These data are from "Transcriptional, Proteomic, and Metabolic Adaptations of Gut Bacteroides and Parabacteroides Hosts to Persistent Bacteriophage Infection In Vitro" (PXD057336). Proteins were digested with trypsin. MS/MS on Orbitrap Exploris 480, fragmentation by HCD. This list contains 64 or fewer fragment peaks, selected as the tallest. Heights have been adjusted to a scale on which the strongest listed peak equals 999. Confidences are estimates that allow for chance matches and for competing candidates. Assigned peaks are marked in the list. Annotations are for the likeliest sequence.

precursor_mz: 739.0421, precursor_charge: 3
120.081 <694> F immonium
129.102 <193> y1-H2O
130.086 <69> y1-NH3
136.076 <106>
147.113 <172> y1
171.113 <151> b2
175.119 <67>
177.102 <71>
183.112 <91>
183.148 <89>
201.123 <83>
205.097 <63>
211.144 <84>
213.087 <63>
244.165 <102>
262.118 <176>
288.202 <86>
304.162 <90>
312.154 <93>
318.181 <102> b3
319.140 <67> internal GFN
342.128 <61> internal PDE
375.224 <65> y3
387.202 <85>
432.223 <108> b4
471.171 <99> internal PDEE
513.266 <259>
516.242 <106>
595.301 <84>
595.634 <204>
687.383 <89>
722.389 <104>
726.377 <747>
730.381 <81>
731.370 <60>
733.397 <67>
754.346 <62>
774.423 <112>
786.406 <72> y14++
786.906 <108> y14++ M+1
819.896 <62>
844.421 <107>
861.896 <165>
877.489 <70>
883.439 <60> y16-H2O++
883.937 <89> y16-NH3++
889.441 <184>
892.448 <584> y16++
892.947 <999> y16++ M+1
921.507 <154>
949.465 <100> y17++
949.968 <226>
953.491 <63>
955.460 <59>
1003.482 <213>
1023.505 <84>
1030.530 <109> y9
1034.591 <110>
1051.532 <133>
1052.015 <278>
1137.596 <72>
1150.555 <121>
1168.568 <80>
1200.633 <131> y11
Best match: IGFNPDEEIGLGAHKFDVEK
Confidence in the match: fairly high
Runners-up: none
Molecular formula: C100H151N25O32
Theoretical neutral mass: 2214.0957 Da
Precursor error: +4.0 ppm
Bond coverage: 8 of 19
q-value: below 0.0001
Taxon: Bacteroides intestinalis